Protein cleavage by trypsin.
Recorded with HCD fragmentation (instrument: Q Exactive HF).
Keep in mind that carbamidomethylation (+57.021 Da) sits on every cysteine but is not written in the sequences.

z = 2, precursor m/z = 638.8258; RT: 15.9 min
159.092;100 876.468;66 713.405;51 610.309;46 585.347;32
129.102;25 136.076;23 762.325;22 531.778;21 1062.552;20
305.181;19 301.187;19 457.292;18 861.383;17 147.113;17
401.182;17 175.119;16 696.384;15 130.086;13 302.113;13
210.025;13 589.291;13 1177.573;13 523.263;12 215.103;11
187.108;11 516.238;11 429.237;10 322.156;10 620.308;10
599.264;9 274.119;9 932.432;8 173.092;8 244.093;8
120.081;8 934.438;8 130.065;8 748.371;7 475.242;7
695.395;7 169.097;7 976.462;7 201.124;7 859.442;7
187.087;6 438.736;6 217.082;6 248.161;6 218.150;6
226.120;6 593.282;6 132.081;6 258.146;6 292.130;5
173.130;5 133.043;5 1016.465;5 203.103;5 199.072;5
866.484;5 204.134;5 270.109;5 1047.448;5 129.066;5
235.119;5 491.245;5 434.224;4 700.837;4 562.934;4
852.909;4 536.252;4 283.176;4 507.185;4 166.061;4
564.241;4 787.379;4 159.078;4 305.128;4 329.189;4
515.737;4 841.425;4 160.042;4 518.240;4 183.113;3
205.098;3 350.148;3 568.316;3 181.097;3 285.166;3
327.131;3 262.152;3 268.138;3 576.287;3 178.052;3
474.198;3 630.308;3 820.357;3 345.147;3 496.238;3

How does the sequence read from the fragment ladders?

The precursor, m/z 638.8258 with charge state 2+, has neutral mass 1275.637 Da.

With water plus a proton (19.018) as the starting point, the y ladder from the C-terminus reads:
y1 147.113: +128.095 = K
y2 204.134: +57.021 = G
y3 301.187: +97.053 = P
y4 457.292: +156.105 = R
y5 585.347: +128.055 = Q
y6 713.405: +128.058 = Q
y7 876.468: +163.063 = Y
y8 1062.552: +186.084 = W
y9 1177.573: +115.021 = D
Intact peptide (MH+) less the final y ion: 99.07 = V

b ladder (N-terminus first), start = proton (1.007):
b2 215.103: +214.096 = possibly D + V
b3 401.182: +186.079 = W
b4 564.241: +163.059 = Y
b6 820.357: +256.116 = maybe Q + Q
b7 976.462: +156.105 = R
Delta mass, final b ion to full peptide (MH+ minus water): 282.17 = a gap, left open

The spectrum is assigned to VDWYQQRPGK, calculated mass 1275.636 Da.

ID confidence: 99%
Peak labels:
y1-H2O	129.102
y1-NH3	130.086
imm. Y	136.076
y1	147.113
imm. W	159.092
a2	187.108
y2	204.134
b2	215.103
int. DW-CO	274.119
y3-H2O	283.176
int. QR	285.166
int. YQ	292.130
y3	301.187
int. DW	302.113
int. WY-CO	322.156
int. WY	350.148
b3	401.182
y7++	438.736
y4	457.292
y8-NH3++	523.263
y8++	531.778
a4	536.252
b4	564.241
y5-NH3	568.316
int. YQQR	576.287
y5	585.347
y9++	589.291
precursor-NH3++	630.308
y6-NH3	696.384
y6	713.405
b6	820.357
y7-NH3	859.442
y7	876.468
b7	976.462
y8	1062.552
y9	1177.573